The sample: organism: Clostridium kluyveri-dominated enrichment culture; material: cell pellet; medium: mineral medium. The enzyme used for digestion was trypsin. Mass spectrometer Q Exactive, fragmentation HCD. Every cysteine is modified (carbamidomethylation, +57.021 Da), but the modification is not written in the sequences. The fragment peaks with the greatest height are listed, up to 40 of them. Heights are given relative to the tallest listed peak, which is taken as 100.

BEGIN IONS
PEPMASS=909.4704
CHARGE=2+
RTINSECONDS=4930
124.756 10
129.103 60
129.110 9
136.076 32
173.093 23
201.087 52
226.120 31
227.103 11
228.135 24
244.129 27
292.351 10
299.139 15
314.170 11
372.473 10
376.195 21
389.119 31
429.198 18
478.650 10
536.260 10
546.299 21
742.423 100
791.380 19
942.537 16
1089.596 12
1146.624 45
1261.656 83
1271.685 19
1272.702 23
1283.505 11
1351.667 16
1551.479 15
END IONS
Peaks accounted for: y3 +SNR (376.20) | y5 +GI (546.30) | y7 +PV (742.42) | y9 +SI (942.54) | y10 +F (1089.60) | y11 +G (1146.62) | y12 +D (1261.66) | b2 +AE (201.09) | b3 +I (314.17) | b4 +D (429.20) | a2 (173.09) | int. DK (244.13)
Ranked matches:
1. AEIDKDGFSIPVGISNR (prob. 99%)
Modifications: none | Calculated monoisotopic mass: 1816.9319 Da | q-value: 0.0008 | Neutral mass: 1816.926 Da